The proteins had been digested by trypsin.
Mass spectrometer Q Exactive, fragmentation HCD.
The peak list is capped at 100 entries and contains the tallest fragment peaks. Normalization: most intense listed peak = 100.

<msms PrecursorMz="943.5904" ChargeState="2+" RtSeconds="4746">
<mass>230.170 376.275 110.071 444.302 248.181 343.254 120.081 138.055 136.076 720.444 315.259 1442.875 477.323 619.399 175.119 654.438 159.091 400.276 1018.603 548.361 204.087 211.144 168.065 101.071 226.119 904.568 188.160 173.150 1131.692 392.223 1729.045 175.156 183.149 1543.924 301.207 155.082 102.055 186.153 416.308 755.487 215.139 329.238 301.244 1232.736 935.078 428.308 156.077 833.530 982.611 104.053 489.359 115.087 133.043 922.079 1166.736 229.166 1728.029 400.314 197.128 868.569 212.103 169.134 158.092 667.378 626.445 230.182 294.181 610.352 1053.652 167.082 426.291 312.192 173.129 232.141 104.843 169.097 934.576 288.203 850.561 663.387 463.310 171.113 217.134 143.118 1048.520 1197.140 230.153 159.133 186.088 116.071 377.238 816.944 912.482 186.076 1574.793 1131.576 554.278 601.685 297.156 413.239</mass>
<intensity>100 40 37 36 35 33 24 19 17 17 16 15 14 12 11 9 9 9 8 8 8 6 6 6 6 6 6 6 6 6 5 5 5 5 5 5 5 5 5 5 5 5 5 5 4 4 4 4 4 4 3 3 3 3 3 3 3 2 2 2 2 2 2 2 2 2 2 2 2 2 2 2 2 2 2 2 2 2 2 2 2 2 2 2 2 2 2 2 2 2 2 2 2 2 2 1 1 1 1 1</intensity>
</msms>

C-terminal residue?
Residue: lysine (K).

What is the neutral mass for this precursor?
Neutral mass = 2 × (m/z − 1.00728) = 1885.166 Da.

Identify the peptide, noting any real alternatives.
(tmt)-LTPITLNAITAATK(tmt) [0.99]

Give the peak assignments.
230.17 → whole tag
294.18 → int(TPI-18)
312.19 → int(TPI)
315.26 → a1
343.25 → b1
376.28 → y1
413.24 → int(TPIT)
416.31 → a2
426.29 → b2-18
444.30 → b2
477.32 → y2
548.36 → y3
610.35 → int(PITLNA)
619.40 → y4
626.45 → a4
654.44 → b4
720.44 → y5
755.49 → b5
833.53 → y6
850.56 → b6-18
868.57 → b6
904.57 → y7
934.58 → p-18^2
935.08 → p-17^2
982.61 → b7
1018.60 → y8
1053.65 → b8
1131.69 → y9
1166.74 → b9
1232.74 → y10
1442.88 → y12
1543.92 → y13

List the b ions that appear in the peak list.
b1, b2, b4, b5, b6, b7, b8 and b9.

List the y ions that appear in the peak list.
y1, y2, y3, y4, y5, y6, y7, y8, y9, y10, y12 and y13.

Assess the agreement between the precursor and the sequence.
Error +0.5 ppm vs. calculated m/z 943.5900.